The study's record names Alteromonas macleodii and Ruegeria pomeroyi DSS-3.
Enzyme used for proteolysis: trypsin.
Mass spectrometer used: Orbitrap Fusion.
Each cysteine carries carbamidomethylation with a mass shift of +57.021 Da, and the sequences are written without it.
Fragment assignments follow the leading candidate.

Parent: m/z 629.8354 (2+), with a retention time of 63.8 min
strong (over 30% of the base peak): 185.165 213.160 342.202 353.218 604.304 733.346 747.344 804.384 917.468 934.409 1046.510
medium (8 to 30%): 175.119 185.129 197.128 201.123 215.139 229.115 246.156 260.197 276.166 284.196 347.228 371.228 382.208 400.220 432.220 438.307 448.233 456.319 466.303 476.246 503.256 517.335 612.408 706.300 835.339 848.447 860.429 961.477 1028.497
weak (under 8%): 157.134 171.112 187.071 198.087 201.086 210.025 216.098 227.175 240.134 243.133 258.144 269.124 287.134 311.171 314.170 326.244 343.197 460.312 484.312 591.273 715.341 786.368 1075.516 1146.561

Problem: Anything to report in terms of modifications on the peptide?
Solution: Modifications to report: none.

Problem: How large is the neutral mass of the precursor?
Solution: It is 1257.656 Da, since (m/z − 1.00728) × 2 gives that value.

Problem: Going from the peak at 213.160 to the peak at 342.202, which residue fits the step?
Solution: A difference of 129.042 is observed; it matches glutamate (E), residue mass 129.043.

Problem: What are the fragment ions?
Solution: internal IA-CO = 157.134 | y1 = 175.119 | internal IA = 185.129 | a2 = 185.165 | internal GE = 187.071 | internal AE = 201.086 | b2 = 213.160 | internal EI-CO = 215.139 | internal EI = 243.133 | y2 = 246.156 | internal EIA = 314.170 | b3 = 342.202 | y4 = 432.220 | y5 = 503.256 | y6 = 604.304 | y7-H2O = 715.341 | y7 = 733.346 | y8-H2O = 786.368 | y8 = 804.384 | y9 = 917.468 | y10-H2O = 1028.497 | y10 = 1046.510

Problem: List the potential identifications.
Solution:
* LVEIAETAGEAR, 0.99
Looks chimeric with: VLIVEDDAETR, 2+, precursor 630.33. Ions: y2 = 276.166 | b3 = 326.244 | y4 = 476.246 | y5 = 591.273 | y6 = 706.300 | y7 = 835.339 | y8 = 934.409